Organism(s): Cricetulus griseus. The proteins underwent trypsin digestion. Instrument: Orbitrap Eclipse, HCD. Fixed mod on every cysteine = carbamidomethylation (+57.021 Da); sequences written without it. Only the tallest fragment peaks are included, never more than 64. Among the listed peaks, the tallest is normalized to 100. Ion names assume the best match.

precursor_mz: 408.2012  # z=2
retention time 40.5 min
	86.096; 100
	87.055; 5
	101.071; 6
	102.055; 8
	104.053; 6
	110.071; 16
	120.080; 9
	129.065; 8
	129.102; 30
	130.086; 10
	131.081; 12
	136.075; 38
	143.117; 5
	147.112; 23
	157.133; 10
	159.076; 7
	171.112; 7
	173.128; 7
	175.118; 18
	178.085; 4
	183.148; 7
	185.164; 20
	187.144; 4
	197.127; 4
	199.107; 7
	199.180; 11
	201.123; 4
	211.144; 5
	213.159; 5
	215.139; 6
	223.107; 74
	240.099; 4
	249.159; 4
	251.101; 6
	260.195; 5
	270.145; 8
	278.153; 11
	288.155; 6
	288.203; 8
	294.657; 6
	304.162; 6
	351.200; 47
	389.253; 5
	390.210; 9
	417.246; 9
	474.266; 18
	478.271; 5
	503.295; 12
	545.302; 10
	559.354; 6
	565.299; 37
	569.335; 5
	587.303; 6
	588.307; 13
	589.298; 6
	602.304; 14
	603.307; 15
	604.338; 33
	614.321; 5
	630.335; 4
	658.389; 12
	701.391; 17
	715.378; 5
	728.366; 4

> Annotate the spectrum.
147.112: y(1); 278.153: y(2); 478.271: y(4); 565.299: y(5); 728.366: y(6); 251.101: b(2); 129.102: y(1)-H2O; 130.086: y(1)-NH3; 223.107: a(2); 270.145: internal SSL-H2O; 288.155: internal SSL; 86.096: imm L/I; 104.053: imm M; 136.075: imm Y

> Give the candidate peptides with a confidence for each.
* SYSSLMK | 0.98

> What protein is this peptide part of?
Coiled-coil domain-containing protein 25 (Ccdc25, A0A8C2M417), residues 185 to 191; number of other genes with the same peptide: 1.